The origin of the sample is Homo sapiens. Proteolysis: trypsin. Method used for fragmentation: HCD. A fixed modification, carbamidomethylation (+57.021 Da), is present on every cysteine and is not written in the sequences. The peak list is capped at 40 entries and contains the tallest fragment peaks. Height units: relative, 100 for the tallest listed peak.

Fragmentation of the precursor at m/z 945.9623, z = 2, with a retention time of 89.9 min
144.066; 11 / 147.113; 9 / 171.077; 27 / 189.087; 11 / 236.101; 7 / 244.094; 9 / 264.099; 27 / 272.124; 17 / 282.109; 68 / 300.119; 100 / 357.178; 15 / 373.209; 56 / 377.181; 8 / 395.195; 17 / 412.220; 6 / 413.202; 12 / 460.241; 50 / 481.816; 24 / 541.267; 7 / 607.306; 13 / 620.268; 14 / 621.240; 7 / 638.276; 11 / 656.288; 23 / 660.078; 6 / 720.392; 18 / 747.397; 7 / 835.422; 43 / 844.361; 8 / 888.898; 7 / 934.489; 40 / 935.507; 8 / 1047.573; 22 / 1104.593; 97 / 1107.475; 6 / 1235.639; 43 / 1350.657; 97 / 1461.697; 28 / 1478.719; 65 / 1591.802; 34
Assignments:
147.113	y1
373.209	y3
460.241	y4
607.306	y5
720.392	y6
835.422	y7
934.489	y8
1047.573	y9
1104.593	y10
1235.639	y11
1350.657	y12
1478.719	y13
1591.802	y14
300.119	b2
413.202	b3
541.267	b4
656.288	b5
1461.697	y13-NH3
282.109	b2-H2O
395.195	b3-H2O
638.276	b5-H2O
144.066	a1
272.124	a2
244.094	internal QD
357.178	internal LQD
Best match: (+42.01)-EQLQDMGLVDLFSPEK
Reliability: 99%
Modifications: acetylation on the N-terminus; Calculated mass: 1889.9081 Da; Error: +1.0 ppm; Bonds covered: 13 of 15; Organism: Homo sapiens; Residues the ladder does not order: E1-Q2, P14-E15